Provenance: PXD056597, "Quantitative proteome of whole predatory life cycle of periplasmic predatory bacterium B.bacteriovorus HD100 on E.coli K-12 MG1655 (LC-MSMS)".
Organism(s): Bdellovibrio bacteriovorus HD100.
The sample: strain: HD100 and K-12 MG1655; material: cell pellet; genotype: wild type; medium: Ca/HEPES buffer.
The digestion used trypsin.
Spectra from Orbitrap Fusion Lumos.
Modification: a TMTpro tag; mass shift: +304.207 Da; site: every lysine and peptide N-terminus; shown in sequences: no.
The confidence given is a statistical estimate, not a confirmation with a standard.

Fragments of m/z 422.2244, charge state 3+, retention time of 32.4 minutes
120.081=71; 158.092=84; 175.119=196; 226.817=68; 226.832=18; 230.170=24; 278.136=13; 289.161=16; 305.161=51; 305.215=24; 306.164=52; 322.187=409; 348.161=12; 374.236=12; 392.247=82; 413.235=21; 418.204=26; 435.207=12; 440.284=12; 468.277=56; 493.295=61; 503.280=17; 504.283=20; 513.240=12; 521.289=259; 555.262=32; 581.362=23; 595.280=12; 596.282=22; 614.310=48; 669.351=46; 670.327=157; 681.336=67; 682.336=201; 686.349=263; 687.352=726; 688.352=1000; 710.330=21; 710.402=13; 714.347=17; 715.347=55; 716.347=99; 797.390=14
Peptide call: YLEHENR (0.90)
PTMs: only the fixed ones
Calculated monoisotopic mass: 1263.6532 Da
Precursor error: -1.5 ppm
Intensity explained: 11%
Bonds covered: 6 of 6
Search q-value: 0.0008
Measured neutral mass: 1263.651 Da
Peak annotations: y1-NH3 = 158.092, y1 = 175.119, y4++ = 278.136, y2 = 289.161, whole tag = 305.215, y3 = 418.204, a1 = 440.284, b1 = 468.277, y4 = 555.262, b2 = 581.362, b3 = 710.402, y6 = 797.390